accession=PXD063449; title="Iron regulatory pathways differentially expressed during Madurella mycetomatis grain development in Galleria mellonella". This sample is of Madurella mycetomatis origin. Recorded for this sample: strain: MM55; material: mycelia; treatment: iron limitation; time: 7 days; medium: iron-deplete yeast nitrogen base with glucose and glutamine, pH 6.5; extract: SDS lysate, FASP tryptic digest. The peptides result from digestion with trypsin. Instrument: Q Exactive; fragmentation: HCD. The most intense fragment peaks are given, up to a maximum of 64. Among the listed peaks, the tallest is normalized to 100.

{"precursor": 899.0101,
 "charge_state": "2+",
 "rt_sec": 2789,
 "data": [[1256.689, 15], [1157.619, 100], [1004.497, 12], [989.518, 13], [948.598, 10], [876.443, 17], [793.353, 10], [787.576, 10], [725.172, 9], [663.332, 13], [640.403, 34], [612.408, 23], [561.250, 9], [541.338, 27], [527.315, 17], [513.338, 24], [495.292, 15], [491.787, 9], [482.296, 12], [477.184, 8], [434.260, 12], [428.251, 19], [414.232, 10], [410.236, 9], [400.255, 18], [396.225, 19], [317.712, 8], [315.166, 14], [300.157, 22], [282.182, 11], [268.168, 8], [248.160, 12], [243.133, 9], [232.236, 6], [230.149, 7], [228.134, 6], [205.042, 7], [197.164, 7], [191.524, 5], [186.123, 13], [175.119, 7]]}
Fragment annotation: y2 +TK 248.160, y4 +SV 434.260, y6 +ND 663.332, y8 +NV 876.443, y9 +I 989.518, y11 +PA 1157.619, y12 +V 1256.689, b2 +KG 186.123, b3 +E 315.166, b4 +L 428.251, b5 +L 541.338, b6 +V 640.403, y2-H2O 230.149, b4-H2O 410.236, a4 400.255, a5 513.338, a6 612.408, int. IN 228.134, int. EL 243.133, int. VPA 268.168, int. PAI 282.182, int. GEL 300.157, int. PAIN 396.225, int. PAINV 495.292
Sequences that fit:
1. KGELLVPAINVNDSVTK | 99%
Modifications: none
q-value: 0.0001
Protein: Adenosylhomocysteinase (MMYC01_200897, A0A175WGQ4)
Position in protein: 173-189
Species: Madurella mycetomatis
Neutral mass: 1796.006 Da